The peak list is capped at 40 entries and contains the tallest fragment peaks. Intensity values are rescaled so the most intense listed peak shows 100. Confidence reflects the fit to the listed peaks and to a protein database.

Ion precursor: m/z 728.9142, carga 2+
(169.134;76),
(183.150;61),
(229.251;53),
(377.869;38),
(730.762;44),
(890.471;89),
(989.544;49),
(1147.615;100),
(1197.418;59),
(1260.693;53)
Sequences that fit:
* VPIGTVSVVDLVCR (very likely)
Modified residues: none; Molecular formula: C64H113N17O19S; Precursor error: +1.3 ppm; Backbone bonds with an ion: 4 of 13; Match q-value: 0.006; Observed mass: 1455.814 Da; Residues the ladder does not order: V1-P2, G4-T5, S7-R14
Peak annotations: 1147.615 y11, 890.471 y8, 169.134 a2, 1260.693 y12, 989.544 y9

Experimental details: The study asks how the CCCH zinc finger protein MD3 controls male gametocyte development in Plasmodium falciparum. Proximity labelling (BioID) of MD3 in gametocytes, followed by mass spectrometry of the biotinylated proteins, was used to map its interaction network. Recorded for this sample: organism: Plasmodium falciparum. The protease used was trypsin. Peptides were fragmented with HCD.